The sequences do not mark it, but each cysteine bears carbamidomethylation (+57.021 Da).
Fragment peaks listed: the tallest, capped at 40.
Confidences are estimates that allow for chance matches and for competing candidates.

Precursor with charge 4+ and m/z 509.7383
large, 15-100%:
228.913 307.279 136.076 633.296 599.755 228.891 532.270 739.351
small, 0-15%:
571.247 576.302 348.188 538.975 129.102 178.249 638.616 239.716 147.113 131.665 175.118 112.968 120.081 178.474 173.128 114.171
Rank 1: GTRGEHTESEGGVYDISNK (confidence 90%)
Mods: none
Formula: C83H130N26O34
Calculated monoisotopic mass: 2034.9243 Da
Error: -0.1 ppm
Cleavages seen: 6 of 18
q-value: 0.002
Fragment assignments: immonium Y (136.076); b_12^2 (599.755); b_7 (739.351); b_11^2 (571.247); y_5 (576.302); y_3 (348.188); y_1-H2O (129.102); y_1 (147.113)

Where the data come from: The sample comes from Ixodes ricinus. The study asks whether mouse blood proteins taken up by Ixodes ricinus larvae persist through moulting into nymphs and during later starvation, which is relevant to alpha-Gal sensitisation by ticks. Larvae were fed on mice and moulted into nymphs, and pooled nymphs were analysed at 0, 10 and 20 weeks of starvation. Unfed larvae served as the negative control. Pooled ticks were crushed in PBS with protease inhibitor, then reduced, alkylated and cleaned by SP3. Trypsin/Lys-C digest; nano C18 LC with a 66 min gradient; Q Exactive data-dependent acquisition, top 12. The sample: material: whole tick protein extract (pooled ticks). Proteolytic enzyme: trypsin. Setup: Q Exactive HF, HCD.